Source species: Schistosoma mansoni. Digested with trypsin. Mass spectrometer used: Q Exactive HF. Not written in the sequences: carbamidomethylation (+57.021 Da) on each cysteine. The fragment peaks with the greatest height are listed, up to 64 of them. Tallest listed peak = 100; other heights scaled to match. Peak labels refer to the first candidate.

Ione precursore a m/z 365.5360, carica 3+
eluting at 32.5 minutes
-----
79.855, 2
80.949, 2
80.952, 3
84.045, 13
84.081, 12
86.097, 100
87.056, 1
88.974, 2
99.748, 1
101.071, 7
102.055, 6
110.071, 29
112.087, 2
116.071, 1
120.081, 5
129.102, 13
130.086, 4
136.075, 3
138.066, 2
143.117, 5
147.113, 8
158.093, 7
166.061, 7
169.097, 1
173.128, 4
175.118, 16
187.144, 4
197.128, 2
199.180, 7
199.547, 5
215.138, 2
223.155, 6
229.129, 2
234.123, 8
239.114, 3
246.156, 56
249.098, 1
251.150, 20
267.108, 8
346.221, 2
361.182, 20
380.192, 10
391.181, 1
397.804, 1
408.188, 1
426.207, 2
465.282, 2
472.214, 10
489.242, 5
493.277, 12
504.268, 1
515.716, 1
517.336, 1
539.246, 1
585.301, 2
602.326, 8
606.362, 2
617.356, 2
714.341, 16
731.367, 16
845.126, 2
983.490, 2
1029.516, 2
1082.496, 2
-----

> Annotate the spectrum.
175.12 [y1], 246.16 [y2], 361.18 [y3], 489.24 [y4], 602.33 [y5], 731.37 [y6], 493.28 [b4], 606.36 [b5], 158.09 [y1-NH3], 229.13 [y2-NH3], 472.21 [y4-NH3], 585.30 [y5-NH3], 714.34 [y6-NH3], 426.21 [y7-NH3++], 346.22 [b3-H2O], 199.18 [a2], 465.28 [a4], 223.16 [internal LH-CO], 239.11 [internal HE-CO], 249.10 [internal HE-H2O], 251.15 [internal LH], 267.11 [internal HE], 380.19 [internal LHE], 84.05 [immonium E-H2O], 86.10 [immonium L/I], 101.07 [immonium Q], 102.06 [immonium E], 110.07 [immonium H], 112.09 [immonium R-NH3]

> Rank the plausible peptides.
LLHELQDAR
Assignment confidence: good
Runners-up: LHLELQDAR - speculative